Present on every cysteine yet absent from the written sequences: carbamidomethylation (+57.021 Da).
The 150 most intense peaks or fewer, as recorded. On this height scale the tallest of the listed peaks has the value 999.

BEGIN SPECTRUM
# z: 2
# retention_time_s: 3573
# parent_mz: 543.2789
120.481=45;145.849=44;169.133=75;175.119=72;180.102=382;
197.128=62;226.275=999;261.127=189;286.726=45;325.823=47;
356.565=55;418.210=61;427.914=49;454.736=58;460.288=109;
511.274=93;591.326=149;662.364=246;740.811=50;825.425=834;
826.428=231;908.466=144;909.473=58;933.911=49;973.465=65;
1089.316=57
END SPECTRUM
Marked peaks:
y1 +R	175.119
y4 +TAI	460.288
y5 +M	591.326
y6 +A	662.364
y7 +Y	825.425
b2 +IM[Oxidation]	261.127
y8-CH4SO	908.466
b2-CH4SO	197.128
precursor-CH4SO²⁺	511.274
y7 13C	826.428
y8-CH4SO 13C	909.473
Candidate: IM[Oxidation]YAMTAIR
P(correct): 0.99
Close rivals: none found
Mass error: +2.1 ppm
Share of listed intensity explained: 51%
Bonds covered: 5 of 8
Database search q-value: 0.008
Residues whose order the peaks leave open: I1-M2, T6-I8

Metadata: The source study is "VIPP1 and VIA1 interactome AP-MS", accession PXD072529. The study covers Synechocystis sp. PCC 6803 and Chlamydomonas reinhardtii. Experimental condition: extract: co-immunoprecipitation eluate, in-gel trypsin digest. Protease for the digest: trypsin. Peptide fragmentation: HCD.